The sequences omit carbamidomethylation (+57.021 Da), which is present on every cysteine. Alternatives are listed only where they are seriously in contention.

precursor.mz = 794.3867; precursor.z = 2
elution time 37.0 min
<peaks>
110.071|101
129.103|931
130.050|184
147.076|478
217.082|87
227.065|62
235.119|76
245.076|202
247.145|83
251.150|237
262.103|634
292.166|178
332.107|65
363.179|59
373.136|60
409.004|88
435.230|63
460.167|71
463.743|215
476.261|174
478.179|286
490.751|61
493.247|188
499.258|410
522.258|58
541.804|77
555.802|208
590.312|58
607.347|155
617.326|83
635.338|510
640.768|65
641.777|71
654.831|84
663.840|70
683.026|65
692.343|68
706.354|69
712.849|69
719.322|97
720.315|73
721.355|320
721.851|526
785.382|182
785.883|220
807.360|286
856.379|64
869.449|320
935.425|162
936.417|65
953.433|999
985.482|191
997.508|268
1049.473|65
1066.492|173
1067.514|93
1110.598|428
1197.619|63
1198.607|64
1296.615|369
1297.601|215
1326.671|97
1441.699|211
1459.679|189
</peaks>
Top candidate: KYTELPHGAISEDQ (0.99)
Elemental formula: C69H106N18O25
Monoisotopic mass: 1586.7577 Da
Share of listed intensity explained: 74%
Bonds covered: 12 of 13
Taxon: Homo sapiens
Labelled peaks:
- 110.071: immonium H
- 130.050: y1-NH3
- 147.076: y1
- 217.082: int SE
- 235.119: int PH
- 245.076: y2-NH3
- 262.103: y2
- 292.166: b2
- 332.107: int SED
- 363.179: int PHGA
- 373.136: y3-H2O
- 435.230: b7^2+
- 460.167: y4-H2O
- 463.743: b8^2+
- 476.261: int PHGAI
- 478.179: y4
- 490.751: b9-NH3^2+
- 499.258: b9^2+
- 522.258: b4
- 555.802: b10^2+
- 590.312: b11-H2O^2+
- 607.347: a5
- 617.326: b5-H2O
- 635.338: b5
- 654.831: b12-H2O^2+
- 663.840: b12^2+
- 719.322: y7
- 721.355: b13^2+
- 721.851: b13^2+ M+1
- 785.382: prec-H2O^2+
- 785.883: prec-H2O^2+ M+1
- 856.379: y8
- 869.449: b7
- 935.425: y9-H2O
- 936.417: y9-NH3
- 953.433: y9
- 997.508: b9
- 1110.598: b10
- 1197.619: b11
- 1296.615: y12
- 1326.671: b12
- 1441.699: b13
- 1459.679: y13

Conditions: The biological material was derived from Homo sapiens. Ions fragmented via HCD.